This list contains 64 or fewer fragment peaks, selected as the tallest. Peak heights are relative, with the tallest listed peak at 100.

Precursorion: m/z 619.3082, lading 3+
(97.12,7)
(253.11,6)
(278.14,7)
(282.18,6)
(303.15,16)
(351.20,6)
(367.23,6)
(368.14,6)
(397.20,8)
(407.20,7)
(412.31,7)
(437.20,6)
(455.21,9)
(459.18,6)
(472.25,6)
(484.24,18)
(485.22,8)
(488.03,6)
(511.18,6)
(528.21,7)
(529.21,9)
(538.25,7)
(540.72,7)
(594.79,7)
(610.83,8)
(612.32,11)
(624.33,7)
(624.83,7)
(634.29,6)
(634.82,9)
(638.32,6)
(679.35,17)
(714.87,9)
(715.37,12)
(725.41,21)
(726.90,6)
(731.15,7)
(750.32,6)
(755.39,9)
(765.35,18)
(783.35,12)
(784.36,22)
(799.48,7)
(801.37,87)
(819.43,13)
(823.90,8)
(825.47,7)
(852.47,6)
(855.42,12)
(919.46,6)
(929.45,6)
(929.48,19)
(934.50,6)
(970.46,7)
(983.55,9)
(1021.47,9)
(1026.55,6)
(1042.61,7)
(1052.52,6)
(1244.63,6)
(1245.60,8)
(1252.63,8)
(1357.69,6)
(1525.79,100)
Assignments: 801.37 -> y7, 929.48 -> y8 +K, 1244.63 -> y11 +DSL, 1357.69 -> y12 +L, 679.35 -> y12 2+, 714.87 -> y13 2+ +A, 1525.79 -> y14 +P, 612.32 -> b5, 855.42 -> b15 2+, 783.35 -> y7-H2O, 784.36 -> y7-NH3, 303.15 -> a2, 282.18 -> IPA internal, 484.24 -> PALDS internal, 715.37 -> y13 2+ 13C
Best hit: [Carbamidomethyl]-C[Carbamidomethyl]IPALDSLKPANEDQK (0.35)

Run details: The sample derives from Mus musculus. Conditions of this sample: material: sperm; genotype: wild type; extract: urea lysate, trypsin digest. Protease for the digest: trypsin. Instrument = timsTOF Pro.